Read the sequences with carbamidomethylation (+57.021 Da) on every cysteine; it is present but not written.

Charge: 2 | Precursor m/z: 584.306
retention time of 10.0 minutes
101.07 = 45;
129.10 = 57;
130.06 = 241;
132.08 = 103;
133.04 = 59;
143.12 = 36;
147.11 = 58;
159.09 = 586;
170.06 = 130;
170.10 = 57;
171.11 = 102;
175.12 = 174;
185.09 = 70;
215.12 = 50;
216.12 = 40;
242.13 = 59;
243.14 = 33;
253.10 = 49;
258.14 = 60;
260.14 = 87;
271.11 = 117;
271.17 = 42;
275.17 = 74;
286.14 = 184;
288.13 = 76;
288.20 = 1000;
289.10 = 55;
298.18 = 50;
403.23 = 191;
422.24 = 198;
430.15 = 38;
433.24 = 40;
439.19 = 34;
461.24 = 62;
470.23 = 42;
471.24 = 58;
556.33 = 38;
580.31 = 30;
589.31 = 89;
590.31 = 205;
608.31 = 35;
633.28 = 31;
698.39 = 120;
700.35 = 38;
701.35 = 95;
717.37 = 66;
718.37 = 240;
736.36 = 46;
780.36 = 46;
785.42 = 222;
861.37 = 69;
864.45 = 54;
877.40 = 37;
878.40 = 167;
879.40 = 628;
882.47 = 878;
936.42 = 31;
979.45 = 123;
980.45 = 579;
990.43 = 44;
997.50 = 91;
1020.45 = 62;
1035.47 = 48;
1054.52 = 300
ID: IGDPSLYFQK (99%)
Chemical formula: C55H82N12O16
Theoretical neutral mass: 1166.5972 Da
Share of listed intensity explained: 30%
Observed mass: 1166.597 Da
Ion assignments: 101.07 -> immonium Q, 129.10 -> y1-H2O, 143.12 -> a2, 147.11 -> y1, 171.11 -> b2, 258.14 -> a3, 275.17 -> y2, 286.14 -> b3, 298.18 -> int(PSL), 422.24 -> y3, 439.19 -> int(YFQ), 461.24 -> int(PSLY), 608.31 -> int(PSLYF), 698.39 -> y5, 736.36 -> int(PSLYFQ), 785.42 -> y6, 882.47 -> y7, 997.50 -> y8, 1054.52 -> y9

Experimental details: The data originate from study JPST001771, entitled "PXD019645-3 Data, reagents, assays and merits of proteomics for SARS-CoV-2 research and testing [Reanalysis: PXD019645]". Conditions of this sample: material: cells. For digestion, trypsin was used. Recorded on Orbitrap Fusion Lumos.